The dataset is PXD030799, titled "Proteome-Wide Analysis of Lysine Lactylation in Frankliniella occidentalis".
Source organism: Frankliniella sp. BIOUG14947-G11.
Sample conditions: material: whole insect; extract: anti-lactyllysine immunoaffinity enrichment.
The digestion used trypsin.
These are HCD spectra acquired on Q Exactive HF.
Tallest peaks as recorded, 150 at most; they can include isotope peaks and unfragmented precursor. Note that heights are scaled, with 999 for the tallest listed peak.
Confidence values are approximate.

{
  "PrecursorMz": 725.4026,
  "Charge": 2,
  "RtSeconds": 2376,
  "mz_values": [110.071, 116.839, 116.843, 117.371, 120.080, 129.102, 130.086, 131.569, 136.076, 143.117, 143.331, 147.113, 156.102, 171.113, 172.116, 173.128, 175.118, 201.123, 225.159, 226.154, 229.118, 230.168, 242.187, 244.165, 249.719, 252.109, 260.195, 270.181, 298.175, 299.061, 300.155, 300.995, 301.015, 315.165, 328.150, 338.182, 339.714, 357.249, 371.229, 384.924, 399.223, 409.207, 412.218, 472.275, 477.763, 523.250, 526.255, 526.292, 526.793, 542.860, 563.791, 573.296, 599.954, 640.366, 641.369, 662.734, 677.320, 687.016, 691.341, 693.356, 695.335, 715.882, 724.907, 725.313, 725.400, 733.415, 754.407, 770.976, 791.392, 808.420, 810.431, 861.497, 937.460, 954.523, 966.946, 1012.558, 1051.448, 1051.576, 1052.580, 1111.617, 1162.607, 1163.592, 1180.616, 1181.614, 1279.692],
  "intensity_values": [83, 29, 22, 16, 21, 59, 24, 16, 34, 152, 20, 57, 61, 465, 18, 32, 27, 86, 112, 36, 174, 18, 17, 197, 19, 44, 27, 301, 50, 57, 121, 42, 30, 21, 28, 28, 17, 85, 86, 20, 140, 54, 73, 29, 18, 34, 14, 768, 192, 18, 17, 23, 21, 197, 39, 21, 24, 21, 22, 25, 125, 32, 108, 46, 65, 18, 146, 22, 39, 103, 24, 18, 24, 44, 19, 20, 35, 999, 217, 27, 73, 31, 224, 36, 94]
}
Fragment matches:
147.113,y1 +K
244.165,y2 +P
357.249,y3 +L
472.275,y4 +D
640.366,y6 +PA
754.407,y7 +N
954.523,y8 +K(+72.02)
477.763,y8(2+)
1051.576,y9 +P
526.292,y9(2+)
1180.616,y10 +E
1279.692,y11 +V
171.113,b2 +VA
270.181,b3 +V
399.223,b4 +E
810.431,b7 +PK(+72.02)N
129.102,y1-H2O
130.086,y1-NH3
226.154,y2-H2O
1162.607,y10-H2O
1163.592,y10-NH3
143.117,a2
242.187,a3
371.229,a4
725.400,p(2+)
201.123,VE-CO internal
229.118,VE internal
298.175,PK(+72.02) internal
300.155,AVE internal
315.165,K(+72.02)N internal
412.218,PK(+72.02)N internal
695.335,PK(+72.02)NPAD internal
172.116,b2+i
526.793,y9(2+)+i
641.369,y6+i
1052.580,y9+i
1181.614,y10+i
First choice: VAVEPK(+72.02)NPADLPK, fairly confident
Modifications: lactylation on K6
Theoretical neutral mass: 1448.7875 Da
Precursor error: +2.2 ppm
Bond coverage: 10 of 12
Residues the ladder does not order: V1-A2, P8-A9